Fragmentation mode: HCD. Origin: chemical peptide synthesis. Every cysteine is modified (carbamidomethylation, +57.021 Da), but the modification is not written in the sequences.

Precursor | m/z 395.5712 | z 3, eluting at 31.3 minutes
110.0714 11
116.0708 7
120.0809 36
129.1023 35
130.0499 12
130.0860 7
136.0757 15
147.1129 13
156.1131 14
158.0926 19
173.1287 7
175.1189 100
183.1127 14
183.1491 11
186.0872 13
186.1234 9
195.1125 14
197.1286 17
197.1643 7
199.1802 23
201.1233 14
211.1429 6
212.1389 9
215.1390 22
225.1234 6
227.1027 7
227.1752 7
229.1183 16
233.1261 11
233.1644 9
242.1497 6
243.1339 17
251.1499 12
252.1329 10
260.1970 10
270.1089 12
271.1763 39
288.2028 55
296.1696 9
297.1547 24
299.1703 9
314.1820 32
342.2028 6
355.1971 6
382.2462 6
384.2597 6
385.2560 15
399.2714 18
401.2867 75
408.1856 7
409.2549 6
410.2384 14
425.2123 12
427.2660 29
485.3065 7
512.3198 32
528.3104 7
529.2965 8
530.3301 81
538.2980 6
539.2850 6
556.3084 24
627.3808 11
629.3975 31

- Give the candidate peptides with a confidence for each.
  KGQLEVEIIR (prob. 99%)

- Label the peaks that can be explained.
  175.1189 -> y1, 288.2028 -> y2, 401.2867 -> y3, 530.3301 -> y4, 629.3975 -> y5, 186.1234 -> b2, 314.1820 -> b3, 427.2660 -> b4, 556.3084 -> b5, 158.0926 -> y1-17, 271.1763 -> y2-17, 384.2597 -> y3-17, 512.3198 -> y4-18, 296.1696 -> b3-18, 297.1547 -> b3-17, 409.2549 -> b4-18, 410.2384 -> b4-17, 538.2980 -> b5-18, 539.2850 -> b5-17, 399.2714 -> a4, 528.3104 -> a5, 186.0872 -> int GQ, 199.1802 -> int II-28, 201.1233 -> int EV-28, 215.1390 -> int LE-28, 225.1234 -> int LE-18, 227.1752 -> int II, 229.1183 -> int EV, 242.1497 -> int QL, 243.1339 -> int LE, 299.1703 -> int GQL, 342.2028 -> int LEV

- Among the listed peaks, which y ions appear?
  y1, y2, y3, y4 and y5.

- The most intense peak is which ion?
  That's y1 at m/z 175.1189, in other words the last residue (R), charge 1+.